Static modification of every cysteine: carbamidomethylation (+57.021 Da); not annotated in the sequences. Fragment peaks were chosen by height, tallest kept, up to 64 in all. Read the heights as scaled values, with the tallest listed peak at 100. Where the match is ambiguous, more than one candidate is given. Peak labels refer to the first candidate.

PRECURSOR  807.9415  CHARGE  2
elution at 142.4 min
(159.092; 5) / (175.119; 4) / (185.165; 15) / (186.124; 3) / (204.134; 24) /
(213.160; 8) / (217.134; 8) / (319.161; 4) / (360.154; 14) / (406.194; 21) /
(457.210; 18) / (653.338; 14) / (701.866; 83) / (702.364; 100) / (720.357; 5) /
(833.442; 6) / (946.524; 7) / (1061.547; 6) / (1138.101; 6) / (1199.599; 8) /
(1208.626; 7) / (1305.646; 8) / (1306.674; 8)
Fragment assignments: a2 185.165, y2-H2O 186.124, y2 204.134, b2 213.160, y3 319.161, int(PFD) 360.154, y4 406.194, int(PPFD) 457.210, y12++ 653.338, y13++ 701.866, y13++ 13C 702.364, y7 720.357, y8 833.442, y9 946.524, y10 1061.547, y11 1208.626
Ranking:
#1 LVPPFDILQSVSDGK	confident
Modifications: none | Formula: C74H119N17O23 | Theoretical neutral mass: 1613.8665 Da | Matched intensity: 88% | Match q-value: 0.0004 | Order not shown by the fragments: L1-V2, Q9-V11, G14-K15

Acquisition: Enzyme used for proteolysis: trypsin. Instrument: Q Exactive.